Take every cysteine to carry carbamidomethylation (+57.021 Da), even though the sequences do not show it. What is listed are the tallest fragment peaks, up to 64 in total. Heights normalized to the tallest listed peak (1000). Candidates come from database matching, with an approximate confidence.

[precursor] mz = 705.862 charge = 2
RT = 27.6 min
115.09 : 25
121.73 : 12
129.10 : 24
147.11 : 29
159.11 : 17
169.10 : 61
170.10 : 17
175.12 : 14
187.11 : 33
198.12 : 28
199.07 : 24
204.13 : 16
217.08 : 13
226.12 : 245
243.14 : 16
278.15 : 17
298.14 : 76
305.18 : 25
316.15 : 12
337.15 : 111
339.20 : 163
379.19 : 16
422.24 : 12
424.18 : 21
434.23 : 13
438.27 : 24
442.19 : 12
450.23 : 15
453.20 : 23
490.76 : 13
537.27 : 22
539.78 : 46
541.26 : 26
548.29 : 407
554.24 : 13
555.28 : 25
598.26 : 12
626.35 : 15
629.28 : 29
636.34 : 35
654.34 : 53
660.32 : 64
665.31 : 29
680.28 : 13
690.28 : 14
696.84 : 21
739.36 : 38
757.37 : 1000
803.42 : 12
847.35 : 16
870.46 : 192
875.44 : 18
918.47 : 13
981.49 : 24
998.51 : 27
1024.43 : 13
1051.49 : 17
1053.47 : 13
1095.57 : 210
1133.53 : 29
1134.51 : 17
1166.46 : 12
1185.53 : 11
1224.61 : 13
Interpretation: VSEPQLPPEETGK
Conf.: very strong, 99%
PTMs: none | Theoretical neutral mass: 1409.7038 Da | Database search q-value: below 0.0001 | Protein: AHNAK nucleoprotein 2 (Ahnak2, A0A7N9VR94) | Organism: Mus musculus | Neutral mass: 1409.709 Da | Stretches of unproven order: V1-S2, P8-E9
Assigned peaks:
y1-H2O	129.10
y1	147.11
a2	159.11
b2-H2O	169.10
b2	187.11
int(PQ-CO)	198.12
int(SE-H2O)	199.07
y2	204.13
int(SE)	217.08
int(PQ)	226.12
b3-H2O	298.14
y3	305.18
b3	316.15
int(PQL)	339.20
y7^2	379.19
y4	434.23
int(SEPQ)	442.19
int(PPEE)	453.20
y9-H2O^2	490.76
y10-NH3^2	539.78
b5	541.26
y10^2	548.29
int(PPEET)	554.24
a6	626.35
b6-H2O	636.34
b6	654.34
y6	660.32
y7-H2O	739.36
y7	757.37
y8	870.46
y9-NH3	981.49
y9	998.51
y10	1095.57
y11	1224.61

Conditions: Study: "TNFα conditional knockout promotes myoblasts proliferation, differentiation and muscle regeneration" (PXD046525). The specimen is from Mus musculus. Recorded for this sample: material: primary myoblasts; genotype: floxed control (Tnf flox); time: 2 days differentiation; extract: nuclear protein fraction. Digestion: trypsin. Precursors were fragmented using HCD; instrument: Orbitrap Exploris 480.